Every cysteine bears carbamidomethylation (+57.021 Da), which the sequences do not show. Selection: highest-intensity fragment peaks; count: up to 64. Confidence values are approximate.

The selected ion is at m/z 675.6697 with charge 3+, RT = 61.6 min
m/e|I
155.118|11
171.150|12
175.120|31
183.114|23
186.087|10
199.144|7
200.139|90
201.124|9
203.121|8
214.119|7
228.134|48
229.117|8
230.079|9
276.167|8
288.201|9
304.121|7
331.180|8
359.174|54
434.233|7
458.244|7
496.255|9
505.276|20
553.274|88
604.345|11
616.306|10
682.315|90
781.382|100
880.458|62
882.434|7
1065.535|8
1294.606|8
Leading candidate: NLM[Oxidation]VSAVNDGQVVEGGYTR - high
PTMs: oxidation on M3
Share of listed intensity explained: 77%
Cleavages seen: 10 of 18
Observed mass: 2023.987 Da
Order taken from the database: N1-L2, M3-V7, N8-D9, G10-Q11, G16-Y17
Ion assignments:
171.150  internal-VV-CO
175.120  y1
186.087  internal-GQ
199.144  internal-VV
200.139  a2
201.124  internal-VE-CO
214.119  internal-VN
228.134  b2
229.117  internal-VE
230.079  internal-ND
276.167  y2
496.255  y4
553.274  y5
682.315  y6
781.382  y7
880.458  y8
1065.535  y10
1294.606  y12

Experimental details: Species sampled: Microbacterium sp. Sample details: strain: HG3. Digested with trypsin. Spectrometer: Q Exactive HF.